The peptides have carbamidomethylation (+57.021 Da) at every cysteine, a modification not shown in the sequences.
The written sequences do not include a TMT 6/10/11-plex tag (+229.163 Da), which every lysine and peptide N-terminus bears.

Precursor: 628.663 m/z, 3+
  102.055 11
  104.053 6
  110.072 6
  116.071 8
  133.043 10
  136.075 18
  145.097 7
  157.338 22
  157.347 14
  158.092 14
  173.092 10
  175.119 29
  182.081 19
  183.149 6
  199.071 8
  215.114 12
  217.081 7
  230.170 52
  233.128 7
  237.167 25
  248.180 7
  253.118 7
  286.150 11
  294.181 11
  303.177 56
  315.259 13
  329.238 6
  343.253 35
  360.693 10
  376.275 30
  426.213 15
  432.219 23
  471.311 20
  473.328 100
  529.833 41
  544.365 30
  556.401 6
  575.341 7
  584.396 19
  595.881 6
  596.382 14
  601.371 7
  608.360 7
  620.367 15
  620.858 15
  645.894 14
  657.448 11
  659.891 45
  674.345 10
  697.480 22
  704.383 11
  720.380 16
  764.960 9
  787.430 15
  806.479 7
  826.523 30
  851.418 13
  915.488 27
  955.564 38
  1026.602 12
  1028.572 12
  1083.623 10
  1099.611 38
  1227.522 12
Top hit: TM[+15.9949]LEMCSEIAPK, 55% / TMLEM[+15.9949]CSEIAPK, 45%
Organism: Oceanidesulfovibrio marinus
Neutral mass: 1882.967 Da
What each peak is, taking the likeliest candidate:
Imm-E 102.06
Imm-M 104.05
Imm-C(cam) 133.04
tag ion 230.17
y2^2+ 237.17
y1 376.28
y2 473.33
y3 544.37
y4 657.45
b4 720.38
b5 851.42
b8 1227.52
Probably mixed in: LQLLEEAGR [z=2] - y1 175.12, y3 303.18, y4 432.22, b2 471.31, b3 584.40, y6 674.35, b4 697.48, y7 787.43, b5 826.52, y8 915.49, b6 955.56, b7 1026.60, b8 1083.62

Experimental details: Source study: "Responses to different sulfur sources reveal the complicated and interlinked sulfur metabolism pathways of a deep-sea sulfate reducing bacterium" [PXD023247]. The sample under study is from Oceanidesulfovibrio marinus. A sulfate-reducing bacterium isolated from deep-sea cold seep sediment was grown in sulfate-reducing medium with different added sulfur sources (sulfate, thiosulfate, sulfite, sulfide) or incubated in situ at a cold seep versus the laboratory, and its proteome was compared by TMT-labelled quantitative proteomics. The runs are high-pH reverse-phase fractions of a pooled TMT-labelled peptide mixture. Conditions of this sample: run type: fraction series; strain: CS1; material: cells. The digest was prepared with trypsin. Setup: Q Exactive Plus, HCD.